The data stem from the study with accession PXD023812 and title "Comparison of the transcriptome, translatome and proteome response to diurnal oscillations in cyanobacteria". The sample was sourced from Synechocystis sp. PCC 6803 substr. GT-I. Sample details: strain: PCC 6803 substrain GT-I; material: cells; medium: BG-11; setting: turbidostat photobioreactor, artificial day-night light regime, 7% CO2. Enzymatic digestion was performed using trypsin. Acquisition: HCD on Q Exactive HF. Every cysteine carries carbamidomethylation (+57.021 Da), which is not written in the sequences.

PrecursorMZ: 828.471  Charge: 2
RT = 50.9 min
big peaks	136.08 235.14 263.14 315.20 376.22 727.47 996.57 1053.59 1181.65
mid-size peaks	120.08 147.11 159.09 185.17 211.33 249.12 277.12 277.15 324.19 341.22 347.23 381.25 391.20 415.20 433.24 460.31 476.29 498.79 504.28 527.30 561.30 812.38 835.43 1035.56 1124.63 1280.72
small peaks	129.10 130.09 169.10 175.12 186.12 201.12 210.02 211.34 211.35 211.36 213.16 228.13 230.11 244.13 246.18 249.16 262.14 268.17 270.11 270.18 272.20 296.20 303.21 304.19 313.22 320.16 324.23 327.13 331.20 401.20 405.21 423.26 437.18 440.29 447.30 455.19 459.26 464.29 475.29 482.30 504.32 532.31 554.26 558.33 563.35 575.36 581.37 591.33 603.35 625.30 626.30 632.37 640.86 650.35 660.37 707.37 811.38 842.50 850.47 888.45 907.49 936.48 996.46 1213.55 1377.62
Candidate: VYLVGAGPGDPGLITVK (0.99)
Intensity explained: 71%
Bonds covered: 12 of 16
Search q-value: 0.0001
From protein: Uroporphyrinogen-III C-methyltransferase (cobA, Q55749)
Order not fixed by the main ion series: V1-Y2, P8-G9, P11-L13
Identified fragments: 129.10 -> y1-18, 130.09 -> y1-17, 136.08 -> Imm-Y, 147.11 -> y1, 185.17 -> internal-LV-28, 201.12 -> internal-TV, 213.16 -> internal-LV, 228.13 -> internal-VGA, 235.14 -> a2, 246.18 -> y2, 249.16 -> internal-YL-28, 263.14 -> b2, 268.17 -> internal-PGL, 270.11 -> internal-PGD, 270.18 -> internal-LVG, 277.15 -> internal-YL, 327.13 -> internal-GPGD, 341.22 -> internal-LVGA, 347.23 -> y3, 376.22 -> b3, 381.25 -> internal-PGLI, 433.24 -> internal-YLVG, 447.30 -> a4, 460.31 -> y4, 475.29 -> b4, 482.30 -> internal-PGLIT, 498.79 -> y10^2+, 504.32 -> a5, 527.30 -> y11^2+, 532.31 -> b5, 575.36 -> a6, 581.37 -> internal-PGLITV, 591.33 -> y13^2+, 603.35 -> b6, 640.86 -> y14^2+, 660.37 -> b7, 727.47 -> y7, 842.50 -> y8, 996.57 -> y10, 1053.59 -> y11, 1124.63 -> y12, 1181.65 -> y13, 1280.72 -> y14